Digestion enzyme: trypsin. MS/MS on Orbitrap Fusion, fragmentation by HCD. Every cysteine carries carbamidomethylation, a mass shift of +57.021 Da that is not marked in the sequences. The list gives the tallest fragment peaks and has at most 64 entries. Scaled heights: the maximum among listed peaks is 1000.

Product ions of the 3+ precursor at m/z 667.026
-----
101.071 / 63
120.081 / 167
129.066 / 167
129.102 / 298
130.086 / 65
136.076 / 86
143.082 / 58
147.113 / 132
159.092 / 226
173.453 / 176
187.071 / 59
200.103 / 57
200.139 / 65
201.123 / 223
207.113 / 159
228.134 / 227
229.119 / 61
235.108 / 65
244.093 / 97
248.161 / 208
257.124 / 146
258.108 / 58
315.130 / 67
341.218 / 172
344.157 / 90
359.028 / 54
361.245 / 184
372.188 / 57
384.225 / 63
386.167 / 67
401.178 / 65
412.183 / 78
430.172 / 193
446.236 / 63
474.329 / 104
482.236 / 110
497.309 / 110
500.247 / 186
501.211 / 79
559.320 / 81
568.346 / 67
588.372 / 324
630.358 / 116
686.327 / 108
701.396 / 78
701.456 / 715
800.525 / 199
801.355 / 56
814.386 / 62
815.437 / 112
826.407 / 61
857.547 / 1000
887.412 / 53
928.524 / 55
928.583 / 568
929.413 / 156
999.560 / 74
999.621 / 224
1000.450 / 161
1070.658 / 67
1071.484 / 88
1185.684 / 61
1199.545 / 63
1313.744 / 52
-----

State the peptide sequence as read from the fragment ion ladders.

At charge 3+, a precursor m/z of 667.026 gives a neutral mass of 1998.056 Da.

y series, C-terminal end first, starting from the mass of water plus a proton (19.018):
y1 147.113: +128.095 = K
y2 248.161: +101.048 = T
y3 361.245: +113.084 = L/I
y4 474.329: +113.084 = L/I
y5 588.372: +114.043 = N
y6 701.456: +113.084 = L/I
y7 800.525: +99.069 = V
y8 857.547: +57.022 = G
y9 928.583: +71.036 = A
y10 999.621: +71.038 = A
y11 1070.658: +71.037 = A
y12 1185.684: +115.026 = D
y(n) 1313.744: +128.060 = possibly Q, or A + G (order not shown)
Whole peptide (MH+) minus the last y ion: 685.32 = an unresolved gap

Reading the b ions from the N-terminus, with a proton (1.007) as the start:
b(n) 129.066: +128.059 = possibly Q, or A + G (order not shown)
b(n) 257.124: +128.058 = Q
b(n) 344.157: +87.033 = S
b(n) 401.178: +57.021 = G
b(n) 500.247: +99.069 = V
b(n) 686.327: +186.080 = W
b(n) 814.386: +128.059 = possibly Q, or A + G (order not shown)
b(n) 929.413: +115.027 = D
b(n) 1000.450: +71.037 = A
b(n) 1071.484: +71.034 = A
b(n) 1199.545: +128.061 = possibly Q, or A + G (order not shown)

So far the sequence reads <128.059>QSGVW<128.059>DAAAGVLNLLTK, with masses in place of the unread parts. Each L may be isoleucine.

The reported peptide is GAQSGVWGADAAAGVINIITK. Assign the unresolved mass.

- GA: calculated 128.059, observed 128.059
- GA: calculated 128.059, observed 128.059
Its calculated mass is 1998.053 Da, and the precursor gives 1998.056.

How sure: 0.99
Annotation: y_8 = 857.547; y_6 = 701.456; y_9 = 928.583; y_5 = 588.372; y_1-H2O = 129.102; internal-IN = 228.134; W immonium = 159.092; y_10 = 999.621; y_2 = 248.161; y_7 = 800.525; internal-WGAD = 430.172; b_6 = 500.247; y_3 = 361.245; internal-INI = 341.218; b_2 = 129.066; b_11 = 1000.450; b_10 = 929.413; b_3 = 257.124; y_1 = 147.113; b_6-H2O = 482.236; b_7 = 686.327; y_4 = 474.329; internal-GAD = 244.093; b_4 = 344.157; b_12 = 1071.484; y_11 = 1070.658; internal-GADA = 315.130; y_1-NH3 = 130.086; internal-IN-CO = 200.139; b_5 = 401.178; b_14 = 1199.545; a_2 = 101.071; internal-GVIN = 384.225; b_9 = 814.386; y_12 = 1185.684; internal-AD = 187.071; internal-ADA = 258.108; internal-AA = 143.082; internal-QSGV = 372.188; internal-AQ = 200.103; y_14 = 1313.744